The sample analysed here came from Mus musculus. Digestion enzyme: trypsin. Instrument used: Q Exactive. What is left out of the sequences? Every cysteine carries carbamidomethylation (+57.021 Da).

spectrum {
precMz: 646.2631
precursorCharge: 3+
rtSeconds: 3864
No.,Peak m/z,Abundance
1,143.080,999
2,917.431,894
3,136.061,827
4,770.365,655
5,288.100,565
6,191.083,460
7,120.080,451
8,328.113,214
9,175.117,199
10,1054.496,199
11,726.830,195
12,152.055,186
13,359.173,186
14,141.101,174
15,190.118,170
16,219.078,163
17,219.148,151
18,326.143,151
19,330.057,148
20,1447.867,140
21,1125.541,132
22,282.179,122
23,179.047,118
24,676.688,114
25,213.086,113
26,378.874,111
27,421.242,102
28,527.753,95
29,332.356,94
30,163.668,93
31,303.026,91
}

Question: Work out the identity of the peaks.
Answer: y1 +R at 175.117, y6 at 770.365, y7 +F at 917.431, y8 +H at 1054.496, y8^2 at 527.753, y9 +A at 1125.541, y12^2 +PDD at 726.830, b2 +SM at 219.078, b3-98 at 288.100, a2 at 191.083, int. PD at 213.086, int. PDD at 328.113, immonium F at 120.080

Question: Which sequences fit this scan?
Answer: {"SMS[Phospho]VPDDAHFSMMVFR": "very likely", "S[Phospho]MSVPDDAHFSMMVFR": "long shot"}
The site of the modification is ambiguous.

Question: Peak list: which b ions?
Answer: b2.

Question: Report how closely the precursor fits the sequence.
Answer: Taking 646.2646 as the calculated m/z, the error equals -2.3 ppm.

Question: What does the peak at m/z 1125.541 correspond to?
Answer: You are looking at y9 at m/z 1125.541, which corresponds to the last 9 residues (AHFSMMVFR), charge 1+.

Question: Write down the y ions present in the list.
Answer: y1, y6, y7, y8, y9 and y12.